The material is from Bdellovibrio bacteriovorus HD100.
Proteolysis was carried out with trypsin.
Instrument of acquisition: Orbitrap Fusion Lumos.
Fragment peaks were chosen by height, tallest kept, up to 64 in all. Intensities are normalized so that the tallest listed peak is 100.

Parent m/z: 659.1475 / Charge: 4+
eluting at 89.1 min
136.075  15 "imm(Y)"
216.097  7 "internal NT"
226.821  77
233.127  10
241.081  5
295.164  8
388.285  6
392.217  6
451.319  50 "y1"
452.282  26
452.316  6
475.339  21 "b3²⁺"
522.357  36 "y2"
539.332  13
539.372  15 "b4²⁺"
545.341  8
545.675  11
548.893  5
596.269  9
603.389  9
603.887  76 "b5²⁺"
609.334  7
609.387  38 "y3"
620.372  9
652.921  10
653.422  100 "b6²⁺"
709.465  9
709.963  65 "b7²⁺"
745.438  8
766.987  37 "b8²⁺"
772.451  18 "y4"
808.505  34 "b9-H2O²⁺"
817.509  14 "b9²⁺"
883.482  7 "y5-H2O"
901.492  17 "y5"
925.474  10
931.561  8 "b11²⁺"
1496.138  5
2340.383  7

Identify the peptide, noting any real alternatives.
* (tmtpro)-K(tmtpro)LVQEVINTVEYSAK(tmtpro), probability 99%